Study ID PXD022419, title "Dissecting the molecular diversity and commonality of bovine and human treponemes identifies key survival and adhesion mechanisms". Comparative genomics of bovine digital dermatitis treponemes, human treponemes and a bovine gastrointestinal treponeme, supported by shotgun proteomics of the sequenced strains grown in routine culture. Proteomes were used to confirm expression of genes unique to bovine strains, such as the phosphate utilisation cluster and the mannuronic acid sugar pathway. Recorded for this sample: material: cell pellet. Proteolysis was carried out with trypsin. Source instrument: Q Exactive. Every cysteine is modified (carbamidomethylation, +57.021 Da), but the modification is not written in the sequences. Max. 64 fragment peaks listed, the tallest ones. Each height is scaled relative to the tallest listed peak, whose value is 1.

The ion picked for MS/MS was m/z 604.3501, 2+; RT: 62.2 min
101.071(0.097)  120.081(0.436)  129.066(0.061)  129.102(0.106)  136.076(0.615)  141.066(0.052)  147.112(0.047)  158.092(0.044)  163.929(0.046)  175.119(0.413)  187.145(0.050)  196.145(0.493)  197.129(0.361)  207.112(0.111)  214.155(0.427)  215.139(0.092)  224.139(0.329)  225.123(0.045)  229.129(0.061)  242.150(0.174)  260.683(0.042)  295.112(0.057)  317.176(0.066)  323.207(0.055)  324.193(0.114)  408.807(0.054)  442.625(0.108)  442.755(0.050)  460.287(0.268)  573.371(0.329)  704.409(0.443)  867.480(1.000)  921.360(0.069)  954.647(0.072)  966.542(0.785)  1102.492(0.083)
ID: QLVYMLTLAR
Match confidence: secure
Modifications: none
Molecular formula: C55H94N14O14S
Monoisotopic mass: 1206.6795 Da
Error: +5.1 ppm
Explained intensity: 75%
Bond coverage: 6 of 9
Protein match: Signal peptidase I (HMPREF9195_00107, A0AA87NSA9)
Residues: 245-254
Stretches of unproven order: Q1-L2, T7-A9
Annotated peaks:
- 101.07: a1
- 136.08: immonium Y
- 158.09: y1-NH3
- 175.12: y1
- 187.15: int. LT-CO
- 197.13: int. LT-H2O
- 214.16: a2
- 215.14: int. LT
- 224.14: b2-H2O
- 225.12: b2-NH3
- 229.13: y2-NH3
- 242.15: b2
- 295.11: int. YM
- 323.21: b3-H2O
- 324.19: b3-NH3
- 460.29: y4
- 573.37: y5
- 704.41: y6
- 867.48: y7
- 966.54: y8